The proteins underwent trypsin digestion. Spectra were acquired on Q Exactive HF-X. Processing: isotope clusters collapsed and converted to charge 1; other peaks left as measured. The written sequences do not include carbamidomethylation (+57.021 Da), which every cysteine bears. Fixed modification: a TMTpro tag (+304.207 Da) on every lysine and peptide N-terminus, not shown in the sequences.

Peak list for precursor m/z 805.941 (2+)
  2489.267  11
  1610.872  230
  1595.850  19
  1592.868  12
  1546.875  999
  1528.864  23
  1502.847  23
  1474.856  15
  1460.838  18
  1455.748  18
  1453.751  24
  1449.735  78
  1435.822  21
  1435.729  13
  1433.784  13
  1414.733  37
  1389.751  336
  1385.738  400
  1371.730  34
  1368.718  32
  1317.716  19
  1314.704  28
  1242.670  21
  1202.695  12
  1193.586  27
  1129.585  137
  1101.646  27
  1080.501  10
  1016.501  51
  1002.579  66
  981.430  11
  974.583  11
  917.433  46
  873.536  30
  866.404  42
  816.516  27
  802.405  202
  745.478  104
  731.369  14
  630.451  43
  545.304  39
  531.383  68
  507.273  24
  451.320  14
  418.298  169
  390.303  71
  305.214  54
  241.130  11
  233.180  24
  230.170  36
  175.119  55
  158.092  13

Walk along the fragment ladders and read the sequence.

Precursor record: m/z 805.941 | charge 2+ | neutral mass 1609.867 Da.

y-ion ladder, read starting at the C-terminus, from H2O plus a proton (19.018):
y1 175.119: +156.101 = R
y(n) 866.404: +691.285 = residues not identified by this step
y(n) 981.430: +115.026 = D
y(n) 1080.501: +99.071 = V
y(n) 1193.586: +113.085 = L/I
What remains between the final y ion and the whole peptide (MH+)? 417.29 = L/I with the terminal +304.21

From a start of one proton (1.007), the b ions read from the N-terminal end:
b1 418.298: +417.291 = L/I with the terminal +304.21
b2 531.383: +113.085 = L/I
b3 630.451: +99.068 = V
b4 745.478: +115.027 = D
b5 816.516: +71.038 = A
b6 873.536: +57.020 = G
b7 1002.579: +129.043 = E
b8 1101.646: +99.067 = V
b9 1202.695: +101.049 = T
MH+ minus water minus the last b ion: 390.17 = residues not identified by this step

Between the cleavages of b 1202.695 and y 175.119, by the precursor mass: 234.07 = a gap that fits M(+15.99) + S (order open)

Result: LLVDAGEVT[gap 234.07]R, incomplete where a mass is shown. Read L as L or I.

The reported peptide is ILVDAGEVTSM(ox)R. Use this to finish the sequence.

- SM(ox): calculated 234.067, observed 234.07
Calculated mass 1609.867 Da; observed 1609.867 Da.

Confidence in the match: firm, 99%
Fragment matches: 158.092 y1-NH3 | 175.119 y1 | 305.214 cleaved tag | 390.303 a1 | 418.298 b1 | 531.383 b2 | 545.304 y5-CH4SO | 630.451 b3 | 731.369 y7-CH4SO | 745.478 b4 | 802.405 y8-CH4SO | 816.516 b5 | 866.404 y8 | 873.536 b6 | 917.433 y9-CH4SO | 974.583 a7 | 981.430 y9 | 1002.579 b7 | 1016.501 y10-CH4SO | 1080.501 y10 | 1101.646 b8 | 1129.585 y11-CH4SO | 1193.586 y11 | 1202.695 b9 | 1610.872 p